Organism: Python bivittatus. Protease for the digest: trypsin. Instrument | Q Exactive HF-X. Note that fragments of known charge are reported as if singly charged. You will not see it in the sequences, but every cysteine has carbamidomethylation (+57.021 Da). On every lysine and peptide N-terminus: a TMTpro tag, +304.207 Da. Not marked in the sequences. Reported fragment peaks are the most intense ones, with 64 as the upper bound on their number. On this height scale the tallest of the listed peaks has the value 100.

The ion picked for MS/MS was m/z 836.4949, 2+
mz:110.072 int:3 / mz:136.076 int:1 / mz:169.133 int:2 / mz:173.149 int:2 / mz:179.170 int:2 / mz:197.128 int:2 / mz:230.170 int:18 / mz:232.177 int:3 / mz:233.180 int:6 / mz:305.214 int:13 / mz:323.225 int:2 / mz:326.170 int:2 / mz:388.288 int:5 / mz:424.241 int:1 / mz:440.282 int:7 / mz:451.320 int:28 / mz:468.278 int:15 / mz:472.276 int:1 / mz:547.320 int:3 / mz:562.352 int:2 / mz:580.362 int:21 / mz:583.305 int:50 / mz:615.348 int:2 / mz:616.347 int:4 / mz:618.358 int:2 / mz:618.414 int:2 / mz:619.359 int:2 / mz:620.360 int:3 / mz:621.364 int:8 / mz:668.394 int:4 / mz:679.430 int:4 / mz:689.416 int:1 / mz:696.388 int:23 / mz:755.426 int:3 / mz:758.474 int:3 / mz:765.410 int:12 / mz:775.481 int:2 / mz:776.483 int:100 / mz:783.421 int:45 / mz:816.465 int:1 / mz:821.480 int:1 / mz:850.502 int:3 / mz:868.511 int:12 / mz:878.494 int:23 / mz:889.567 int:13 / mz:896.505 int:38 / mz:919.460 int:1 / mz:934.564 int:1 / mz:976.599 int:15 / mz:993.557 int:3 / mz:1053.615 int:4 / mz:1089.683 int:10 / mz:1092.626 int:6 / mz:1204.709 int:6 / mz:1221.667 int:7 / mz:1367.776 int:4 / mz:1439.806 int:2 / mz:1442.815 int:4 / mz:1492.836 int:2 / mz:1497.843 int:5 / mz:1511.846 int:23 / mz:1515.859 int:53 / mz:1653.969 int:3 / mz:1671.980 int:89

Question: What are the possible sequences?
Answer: YDISLPVEK (confident)

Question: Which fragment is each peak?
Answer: 451.320 = y1 +K, 580.362 = y2 +E, 679.430 = y3 +V, 776.483 = y4 +P, 889.567 = y5 +L, 976.599 = y6 +S, 1089.683 = y7 +I, 1204.709 = y8 +D, 468.278 = b1 +Y, 583.305 = b2 +D, 696.388 = b3 +I, 783.421 = b4 +S, 896.505 = b5 +L, 993.557 = b6 +P, 1092.626 = b7 +V, 1221.667 = b8 +E, 562.352 = y2-H2O, 758.474 = y4-H2O, 765.410 = b4-H2O, 878.494 = b5-H2O, 440.282 = a1, 668.394 = a3, 755.426 = a4, 868.511 = a5, 1671.980 = precursor, 169.133 = PV-CO internal, 197.128 = PV internal, 326.170 = PVE internal, 136.076 = immonium Y, 305.214 = tag ion